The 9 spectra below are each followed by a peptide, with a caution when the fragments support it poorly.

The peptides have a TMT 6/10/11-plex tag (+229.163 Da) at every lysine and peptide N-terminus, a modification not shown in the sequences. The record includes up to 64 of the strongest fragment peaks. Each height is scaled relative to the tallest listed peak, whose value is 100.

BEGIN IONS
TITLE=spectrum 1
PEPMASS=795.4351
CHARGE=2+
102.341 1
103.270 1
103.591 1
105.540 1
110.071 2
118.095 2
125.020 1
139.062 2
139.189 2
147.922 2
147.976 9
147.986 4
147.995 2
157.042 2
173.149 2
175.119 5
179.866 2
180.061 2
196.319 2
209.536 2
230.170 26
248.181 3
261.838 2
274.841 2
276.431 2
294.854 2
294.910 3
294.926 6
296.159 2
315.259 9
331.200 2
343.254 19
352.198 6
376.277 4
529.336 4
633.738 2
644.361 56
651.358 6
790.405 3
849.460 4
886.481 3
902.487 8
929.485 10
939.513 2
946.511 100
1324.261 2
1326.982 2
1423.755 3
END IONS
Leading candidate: LWDPPTPQGPPR
Confidence: high, 90%
Bonds covered: 6 of 11
Precursor neutral mass: 1588.856 Da
Peaks accounted for:
m/z 175.119: y1
m/z 230.170: whole tag
m/z 296.159: internal PPT
m/z 315.259: a1
m/z 343.254: b1
m/z 352.198: y3-NH3
m/z 529.336: b2
m/z 644.361: b3
m/z 651.358: y6
m/z 849.460: y8
m/z 929.485: y9-NH3
m/z 939.513: b6
m/z 946.511: y9

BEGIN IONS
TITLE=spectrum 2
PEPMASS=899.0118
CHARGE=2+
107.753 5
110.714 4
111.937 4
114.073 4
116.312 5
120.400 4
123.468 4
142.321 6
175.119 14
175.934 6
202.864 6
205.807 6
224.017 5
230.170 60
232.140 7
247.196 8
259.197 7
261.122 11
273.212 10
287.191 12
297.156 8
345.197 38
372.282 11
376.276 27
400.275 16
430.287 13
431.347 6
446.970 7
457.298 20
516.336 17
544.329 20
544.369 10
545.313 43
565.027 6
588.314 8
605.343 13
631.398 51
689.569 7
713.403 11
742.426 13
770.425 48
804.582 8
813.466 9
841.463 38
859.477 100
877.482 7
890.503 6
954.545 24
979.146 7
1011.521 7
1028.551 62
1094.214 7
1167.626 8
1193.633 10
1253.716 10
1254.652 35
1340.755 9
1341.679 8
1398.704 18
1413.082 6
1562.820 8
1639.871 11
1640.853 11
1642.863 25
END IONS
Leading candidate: DLSPAGAIPDSPAK
Confidence: very high, 98%
Bonds covered: 9 of 13
Precursor neutral mass: 1796.009 Da
Peaks accounted for:
m/z 230.170: whole tag
m/z 297.156: internal PAGA
m/z 345.197: b1
m/z 376.276: y1
m/z 430.287: a2
m/z 544.369: y3
m/z 545.313: b3
m/z 631.398: y4
m/z 713.403: b5
m/z 742.426: a6
m/z 770.425: b6
m/z 813.466: a7
m/z 841.463: b7
m/z 890.503: prec-NH3++
m/z 954.545: b8

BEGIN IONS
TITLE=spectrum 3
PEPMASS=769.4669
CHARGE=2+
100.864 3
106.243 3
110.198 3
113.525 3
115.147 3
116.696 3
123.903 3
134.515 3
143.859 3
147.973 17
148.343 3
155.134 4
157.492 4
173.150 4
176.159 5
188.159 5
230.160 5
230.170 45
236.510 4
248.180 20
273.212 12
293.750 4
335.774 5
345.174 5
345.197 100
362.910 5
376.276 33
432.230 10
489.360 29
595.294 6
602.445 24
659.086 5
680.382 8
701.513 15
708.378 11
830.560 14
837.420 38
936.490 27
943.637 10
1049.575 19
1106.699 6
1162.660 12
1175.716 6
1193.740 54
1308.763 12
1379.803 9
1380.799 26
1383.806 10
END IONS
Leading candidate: DSMEKLK
Confidence: low, 40%
Precursor neutral mass: 1536.919 Da
Peaks accounted for:
m/z 230.170: whole tag
m/z 345.197: b1
m/z 376.276: y1
m/z 432.230: b2
m/z 489.360: y2
m/z 1049.575: b5
m/z 1106.699: y5
m/z 1162.660: b6
m/z 1175.716: y6-H2O
m/z 1193.740: y6

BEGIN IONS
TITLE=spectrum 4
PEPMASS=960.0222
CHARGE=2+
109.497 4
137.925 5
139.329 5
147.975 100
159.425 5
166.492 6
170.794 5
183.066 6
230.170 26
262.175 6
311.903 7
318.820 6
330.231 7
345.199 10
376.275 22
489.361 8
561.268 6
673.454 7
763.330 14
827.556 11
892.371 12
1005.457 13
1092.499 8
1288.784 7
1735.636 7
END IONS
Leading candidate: DSESDELSPQLLK
Confidence: very high, 99%
Bonds covered: 8 of 12
Precursor neutral mass: 1918.030 Da
Peaks accounted for:
m/z 230.170: whole tag
m/z 345.199: b1
m/z 376.275: y1
m/z 489.361: y2
m/z 561.268: b3
m/z 763.330: b5
m/z 827.556: y5
m/z 892.371: b6
m/z 1005.457: b7
m/z 1092.499: b8

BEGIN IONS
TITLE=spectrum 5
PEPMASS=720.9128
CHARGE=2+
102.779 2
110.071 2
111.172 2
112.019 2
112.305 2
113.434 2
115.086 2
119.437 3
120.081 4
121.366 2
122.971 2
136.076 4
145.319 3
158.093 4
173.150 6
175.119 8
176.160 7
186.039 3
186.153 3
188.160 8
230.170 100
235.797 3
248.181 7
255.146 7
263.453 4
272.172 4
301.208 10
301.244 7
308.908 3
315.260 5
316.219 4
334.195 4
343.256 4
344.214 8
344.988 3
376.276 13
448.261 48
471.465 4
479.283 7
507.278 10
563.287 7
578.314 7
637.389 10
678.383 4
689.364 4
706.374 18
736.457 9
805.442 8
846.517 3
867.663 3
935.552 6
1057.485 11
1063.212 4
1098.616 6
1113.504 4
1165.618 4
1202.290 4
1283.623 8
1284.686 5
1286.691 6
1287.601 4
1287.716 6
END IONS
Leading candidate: no confident match
Precursor neutral mass: 1439.811 Da

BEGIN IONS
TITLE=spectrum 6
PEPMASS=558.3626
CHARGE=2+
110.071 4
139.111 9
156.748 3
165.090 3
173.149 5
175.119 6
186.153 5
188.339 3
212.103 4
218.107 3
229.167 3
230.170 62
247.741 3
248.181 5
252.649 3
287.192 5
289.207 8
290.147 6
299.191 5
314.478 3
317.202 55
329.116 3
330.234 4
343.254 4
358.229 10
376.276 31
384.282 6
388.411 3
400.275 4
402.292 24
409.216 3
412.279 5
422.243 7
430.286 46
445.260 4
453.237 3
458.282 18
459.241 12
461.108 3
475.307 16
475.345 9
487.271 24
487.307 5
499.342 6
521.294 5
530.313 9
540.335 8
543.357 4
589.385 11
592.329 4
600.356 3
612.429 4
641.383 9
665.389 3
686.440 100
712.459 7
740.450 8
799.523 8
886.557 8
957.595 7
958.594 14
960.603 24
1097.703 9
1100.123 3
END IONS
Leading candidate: SLPGGVK
Confidence: moderate, 65%
Precursor neutral mass: 1114.711 Da
Peaks accounted for:
m/z 212.103: internal PGG
m/z 230.170: whole tag
m/z 289.207: a1
m/z 317.202: b1
m/z 376.276: y1
m/z 402.292: a2
m/z 412.279: b2-H2O
m/z 430.286: b2
m/z 475.345: y2
m/z 499.342: a3
m/z 589.385: y4
m/z 641.383: b5
m/z 686.440: y5
m/z 712.459: a6
m/z 740.450: b6
m/z 799.523: y6

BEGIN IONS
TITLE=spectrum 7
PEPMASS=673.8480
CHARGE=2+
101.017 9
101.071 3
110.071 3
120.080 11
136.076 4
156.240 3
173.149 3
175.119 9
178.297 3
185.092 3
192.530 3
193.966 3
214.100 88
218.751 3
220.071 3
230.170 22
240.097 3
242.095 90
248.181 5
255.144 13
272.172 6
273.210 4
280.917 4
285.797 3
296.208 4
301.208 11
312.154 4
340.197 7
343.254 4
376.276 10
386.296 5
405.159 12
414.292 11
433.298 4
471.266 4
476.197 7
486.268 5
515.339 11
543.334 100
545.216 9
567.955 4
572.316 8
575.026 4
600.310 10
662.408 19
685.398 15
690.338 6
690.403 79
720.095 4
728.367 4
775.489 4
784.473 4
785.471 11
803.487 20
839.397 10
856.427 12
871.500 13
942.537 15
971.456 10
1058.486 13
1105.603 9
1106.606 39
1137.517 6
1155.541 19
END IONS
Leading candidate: no reliable match
Precursor neutral mass: 1345.681 Da

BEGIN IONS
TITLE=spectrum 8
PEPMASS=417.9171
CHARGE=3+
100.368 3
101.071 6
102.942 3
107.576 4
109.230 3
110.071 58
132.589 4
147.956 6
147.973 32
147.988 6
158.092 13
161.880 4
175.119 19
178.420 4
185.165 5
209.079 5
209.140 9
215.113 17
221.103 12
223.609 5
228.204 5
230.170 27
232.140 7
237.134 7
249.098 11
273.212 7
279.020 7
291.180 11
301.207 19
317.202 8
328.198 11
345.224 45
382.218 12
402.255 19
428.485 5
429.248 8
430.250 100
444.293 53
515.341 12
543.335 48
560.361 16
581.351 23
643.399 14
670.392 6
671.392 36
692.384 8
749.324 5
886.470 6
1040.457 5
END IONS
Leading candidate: AELQHVLGR
Confidence: very high, 99%
Bonds covered: 8 of 8
Precursor neutral mass: 1250.729 Da
Peaks accounted for:
m/z 101.071: immonium Q
m/z 110.071: immonium H
m/z 158.092: y1-NH3
m/z 175.119: y1
m/z 209.140: internal HV-CO
m/z 215.113: y2-NH3
m/z 230.170: whole tag
m/z 232.140: y2
m/z 237.134: internal HV
m/z 273.212: a1
m/z 291.180: y5++
m/z 301.207: b1
m/z 328.198: y3-NH3
m/z 345.224: y3
m/z 402.255: a2
m/z 430.250: b2
m/z 444.293: y4
m/z 515.341: a3
m/z 543.335: b3
m/z 581.351: y5
m/z 643.399: a4
m/z 671.392: b4
m/z 692.384: y6-NH3

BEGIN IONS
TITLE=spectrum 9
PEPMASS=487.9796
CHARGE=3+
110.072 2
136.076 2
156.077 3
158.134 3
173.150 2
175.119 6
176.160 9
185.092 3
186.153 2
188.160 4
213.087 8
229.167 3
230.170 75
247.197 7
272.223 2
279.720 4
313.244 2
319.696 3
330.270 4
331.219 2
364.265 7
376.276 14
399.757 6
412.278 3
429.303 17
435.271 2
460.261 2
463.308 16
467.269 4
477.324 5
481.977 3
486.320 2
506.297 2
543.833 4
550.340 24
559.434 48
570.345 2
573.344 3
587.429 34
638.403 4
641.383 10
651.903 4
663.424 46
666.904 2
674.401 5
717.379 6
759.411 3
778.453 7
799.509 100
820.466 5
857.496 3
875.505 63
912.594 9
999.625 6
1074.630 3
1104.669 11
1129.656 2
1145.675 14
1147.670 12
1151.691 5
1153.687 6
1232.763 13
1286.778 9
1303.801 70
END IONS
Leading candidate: KPDLSSK
Confidence: moderate, 65%
Lower-ranked matches: PKDISSK, very low, 5%
Precursor neutral mass: 1460.917 Da
Peaks accounted for (first sequence):
m/z 185.092: internal PD-CO
m/z 213.087: internal PD
m/z 230.170: whole tag
m/z 376.276: y1
m/z 463.308: y2
m/z 481.977: prec-H2O+++
m/z 543.833: b6++
m/z 550.340: y3
m/z 559.434: a1
m/z 587.429: b1
m/z 663.424: y4
m/z 778.453: y5
m/z 799.509: b3
m/z 857.496: y6-H2O
m/z 875.505: y6
m/z 912.594: b4
m/z 999.625: b5

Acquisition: Species of origin: Canis lupus familiaris. Proteolysis was carried out with trypsin. The instrument was Orbitrap Fusion Lumos.